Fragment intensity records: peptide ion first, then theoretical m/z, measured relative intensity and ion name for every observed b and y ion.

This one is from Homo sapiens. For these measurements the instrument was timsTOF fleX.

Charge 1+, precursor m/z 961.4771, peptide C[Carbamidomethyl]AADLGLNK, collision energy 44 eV
BEGIN PEAKS
431.261 70 y4+
544.345 70 y5+
659.372 100 y6+
701.329 74 b7+
730.409 65 y7+
801.446 67 y8+
815.372 26 b8+
END PEAKS

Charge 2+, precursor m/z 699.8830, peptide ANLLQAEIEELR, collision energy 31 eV
BEGIN PEAKS
299.171 59 b3+
412.255 48 b4+
417.246 41 y3+
540.314 43 b5+
546.288 40 y4+
611.351 33 b6+
659.372 41 y5+
740.394 45 b7+
788.415 28 y6+
853.478 44 b8+
859.452 100 y7+
987.511 97 y8+
1100.595 28 y9+
1111.563 12 b10+
1213.679 19 y10+
END PEAKS

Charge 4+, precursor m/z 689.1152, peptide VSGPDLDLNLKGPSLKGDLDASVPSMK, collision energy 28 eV
BEGIN PEAKS
244.129 63 b3+
341.182 100 b4+
365.185 52 y3+
462.238 51 y4+
648.339 7 y6+
684.320 43 b7+
719.376 21 y7+
772.903 43 y15++
797.404 35 b8+
801.414 49 y16++
834.403 24 y8+
865.461 46 y17++
911.447 19 b9+
922.003 83 y18++
947.487 43 y9+
979.025 69 y19++
1024.531 33 b10+
1053.557 36 b21++
1062.514 7 y10+
1093.080 15 y21++
1097.073 59 b22++
1119.535 35 y11+
1207.136 19 y23++
1209.647 32 b12+
1247.630 48 y12+
END PEAKS

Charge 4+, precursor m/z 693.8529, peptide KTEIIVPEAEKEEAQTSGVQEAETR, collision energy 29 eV
BEGIN PEAKS
342.718 31 b6++
472.277 28 b4+
476.246 88 y4+
539.262 72 y10++
585.361 63 b5+
605.289 90 y5+
684.374 63 b12++
684.429 45 b6+
733.348 48 y6+
784.414 92 b14++
832.416 19 y7+
848.444 100 b15++
889.437 72 y8+
898.967 66 b16++
910.524 82 b8+
970.994 53 b18++
976.469 45 y9+
981.562 51 b9+
1020.528 70 b19++
1044.988 46 y19++
1077.517 94 y10+
END PEAKS

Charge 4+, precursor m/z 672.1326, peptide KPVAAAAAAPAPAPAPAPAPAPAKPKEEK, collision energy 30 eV
BEGIN PEAKS
276.155 56 y2+
376.227 38 b9++
424.753 57 b10++
508.798 62 b12++
538.335 36 b6+
547.814 48 y10++
609.372 21 b7+
628.362 76 b15++
630.346 31 y5+
631.859 100 y12++
680.409 33 b8+
712.406 39 b17++
715.904 56 y14++
751.422 34 y15++
751.446 85 b9+
758.441 75 y6+
799.949 79 y16++
848.499 44 b10+
883.994 33 y18++
919.512 25 y19++
919.536 51 b11+
968.039 44 y20++
1087.626 18 b13+
1094.620 19 y10+
END PEAKS

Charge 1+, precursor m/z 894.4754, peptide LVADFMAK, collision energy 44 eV
BEGIN PEAKS
349.190 100 y3+
399.224 48 b4+
496.259 66 y4+
546.292 77 b5+
677.333 29 b6+
682.323 53 y6+
781.391 53 y7+
END PEAKS

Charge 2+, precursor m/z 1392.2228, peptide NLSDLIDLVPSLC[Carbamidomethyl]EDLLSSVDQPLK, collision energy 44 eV
BEGIN PEAKS
357.250 100 y3+
485.308 92 y4+
600.335 32 y5+
873.468 67 y8+
884.472 60 b8+
983.541 64 b9+
END PEAKS

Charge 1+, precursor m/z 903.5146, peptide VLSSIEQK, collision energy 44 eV
BEGIN PEAKS
387.224 42 b4+
404.214 86 y3+
500.308 59 b5+
517.298 100 y4+
604.330 27 y5+
629.350 72 b6+
691.362 40 y6+
804.446 60 y7+
END PEAKS

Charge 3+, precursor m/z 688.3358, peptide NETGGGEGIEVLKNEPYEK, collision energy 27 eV
BEGIN PEAKS
244.093 100 b2+
536.271 67 y4+
624.827 58 y10++
910.457 56 y17++
1020.536 99 y8+
END PEAKS

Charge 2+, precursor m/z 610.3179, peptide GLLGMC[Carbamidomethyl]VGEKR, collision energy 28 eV
BEGIN PEAKS
489.278 43 y4+
588.346 49 y5+
731.358 13 b7+
748.377 19 y6+
879.418 33 y7+
917.422 5 b9+
936.439 100 y8+
1045.517 4 b10+
1049.523 33 y9+
END PEAKS

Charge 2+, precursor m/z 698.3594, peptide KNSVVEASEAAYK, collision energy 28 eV
BEGIN PEAKS
528.314 16 b5+
657.357 100 b6+
739.362 90 y7+
815.426 77 b8+
967.473 74 y9+
1153.573 66 y11+
1267.616 16 y12+
END PEAKS

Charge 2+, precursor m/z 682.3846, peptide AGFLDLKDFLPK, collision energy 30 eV
BEGIN PEAKS
504.245 100 b5+
860.451 19 b8+
860.524 69 y7+
975.551 83 y8+
1120.604 77 b10+
END PEAKS